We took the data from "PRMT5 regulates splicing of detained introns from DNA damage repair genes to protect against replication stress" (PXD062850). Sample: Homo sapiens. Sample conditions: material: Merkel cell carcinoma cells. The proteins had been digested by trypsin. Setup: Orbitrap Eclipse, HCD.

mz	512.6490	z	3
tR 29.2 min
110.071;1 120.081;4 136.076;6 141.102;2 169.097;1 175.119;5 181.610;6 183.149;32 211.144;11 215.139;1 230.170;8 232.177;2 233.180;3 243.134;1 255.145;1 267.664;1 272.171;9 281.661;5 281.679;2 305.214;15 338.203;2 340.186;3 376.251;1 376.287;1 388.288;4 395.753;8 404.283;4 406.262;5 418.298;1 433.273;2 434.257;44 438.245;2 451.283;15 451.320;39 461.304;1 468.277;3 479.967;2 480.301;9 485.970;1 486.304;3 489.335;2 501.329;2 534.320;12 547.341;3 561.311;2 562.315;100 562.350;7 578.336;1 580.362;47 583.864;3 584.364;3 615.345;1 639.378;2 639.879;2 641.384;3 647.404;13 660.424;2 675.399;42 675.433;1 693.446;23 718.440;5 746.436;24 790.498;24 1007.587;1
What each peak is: y1 451.320, y2 580.362, y3 693.446, y4 790.498, y4²⁺ 395.753, b1 434.257, b2 562.315, b3 675.399, b4 746.436, y2-H2O 562.350, y2-H2O²⁺ 281.679, y3-H2O 675.433, a1 406.262, a2 534.320, a3 647.404, a4 718.440, int AP-CO 141.102, int AP 169.097, int PL-CO 183.149, int PL 211.144, int LE-CO 215.139, int LE 243.134, int PLE 340.186, cleaved tag 305.214
Possible peptides:
* [+304.2071]-EQLAPLEK[+304.2071], 0.99
Modifications: a TMTpro tag on the N-terminus and a TMTpro tag on K8
Calculated mass: 1534.9216 Da
Precursor error: +2.3 ppm
Intensity explained: 78%
Bonds covered: 7 of 7
Protein's organism: Homo sapiens
Measured neutral mass: 1534.925 Da
Residues whose order the peaks leave open: none